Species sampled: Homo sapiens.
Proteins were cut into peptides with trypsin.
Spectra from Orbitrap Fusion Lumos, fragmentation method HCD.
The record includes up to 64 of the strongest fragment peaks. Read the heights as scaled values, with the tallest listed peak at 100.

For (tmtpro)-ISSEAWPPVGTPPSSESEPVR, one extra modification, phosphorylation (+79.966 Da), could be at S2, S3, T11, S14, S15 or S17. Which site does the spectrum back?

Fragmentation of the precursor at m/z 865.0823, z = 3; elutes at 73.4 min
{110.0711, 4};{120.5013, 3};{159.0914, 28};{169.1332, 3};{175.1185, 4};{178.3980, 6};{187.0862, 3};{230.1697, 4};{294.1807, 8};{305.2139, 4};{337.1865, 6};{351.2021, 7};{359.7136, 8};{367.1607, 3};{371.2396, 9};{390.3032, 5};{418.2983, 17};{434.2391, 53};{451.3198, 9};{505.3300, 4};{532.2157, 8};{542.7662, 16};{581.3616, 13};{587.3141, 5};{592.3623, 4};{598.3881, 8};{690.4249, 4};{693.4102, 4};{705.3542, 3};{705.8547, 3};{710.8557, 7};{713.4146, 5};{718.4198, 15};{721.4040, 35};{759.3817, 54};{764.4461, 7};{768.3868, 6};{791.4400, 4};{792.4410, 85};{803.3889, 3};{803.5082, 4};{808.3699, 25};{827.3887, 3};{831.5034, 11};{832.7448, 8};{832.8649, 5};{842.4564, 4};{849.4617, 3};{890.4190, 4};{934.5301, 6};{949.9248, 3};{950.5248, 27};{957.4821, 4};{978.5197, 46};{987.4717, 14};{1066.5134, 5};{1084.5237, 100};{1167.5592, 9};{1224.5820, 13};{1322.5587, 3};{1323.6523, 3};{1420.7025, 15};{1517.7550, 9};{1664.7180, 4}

On the basis of y(10)²⁺ at 542.7662, y(9) at 987.4717 and y(10) at 1084.5237, the site that fits is T11, not S14. Checked against y(10)²⁺ at 542.7662, y(9) at 987.4717 and y(10) at 1084.5237: T11 fits, no fit for S15. y(10)²⁺ at 542.7662, y(9) at 987.4717 and y(10) at 1084.5237 can be matched with the modification on T11, but not with it on S17. Modification site T11, peptide (tmtpro)-ISSEAWPPVGT(ph)PPSSESEPVR.

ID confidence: high
Fragment annotation:
y(10)	1084.5237
b(5)	792.4410
y(15)-H3PO4²⁺	759.3817
b(6)	978.5197
b(4)	721.4040
imm W	159.0914
a(6)	950.5248
y(15)²⁺	808.3699
b(1)	418.2983
y(10)²⁺	542.7662
y(14)-H3PO4	1420.7025
y(9)	987.4717
y(12)-H3PO4	1224.5820
y(15)-H3PO4	1517.7550
y(3)	371.2396
y(11)-H3PO4	1167.5592
internal-PPVGT(ph)	532.2157
internal-PPV	294.1807
a(5)	764.4461
y(14)-H3PO4²⁺	710.8557
internal-PPVG	351.2021
y(5)	587.3141
a(1)	390.3032
y(10)-H2O	1066.5134
b(2)	505.3300
a(4)	693.4102
y(8)	890.4190
y(1)	175.1185
tag ion	305.2139
b(3)	592.3623
y(12)	1322.5587
y(13)-H3PO4	1323.6523
y(7)	803.3889